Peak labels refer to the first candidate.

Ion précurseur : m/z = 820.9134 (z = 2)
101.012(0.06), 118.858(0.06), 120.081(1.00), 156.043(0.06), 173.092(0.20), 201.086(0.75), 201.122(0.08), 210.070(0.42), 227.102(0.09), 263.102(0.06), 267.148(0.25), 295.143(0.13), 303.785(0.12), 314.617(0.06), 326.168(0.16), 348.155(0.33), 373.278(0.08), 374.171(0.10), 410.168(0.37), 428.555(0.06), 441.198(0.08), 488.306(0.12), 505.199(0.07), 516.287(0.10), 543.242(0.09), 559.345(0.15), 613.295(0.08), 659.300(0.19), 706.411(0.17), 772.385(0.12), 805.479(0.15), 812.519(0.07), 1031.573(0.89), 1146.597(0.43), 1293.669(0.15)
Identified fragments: nothing assigned
Sequence: none found

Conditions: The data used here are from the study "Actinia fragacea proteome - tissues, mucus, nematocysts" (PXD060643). Taxon: Actinia fragacea. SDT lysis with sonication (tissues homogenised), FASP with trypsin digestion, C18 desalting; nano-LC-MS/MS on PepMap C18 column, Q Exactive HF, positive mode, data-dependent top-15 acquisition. The sample was digested using trypsin. Tandem mass spectra were obtained on Q Exactive HF by means of HCD fragmentation.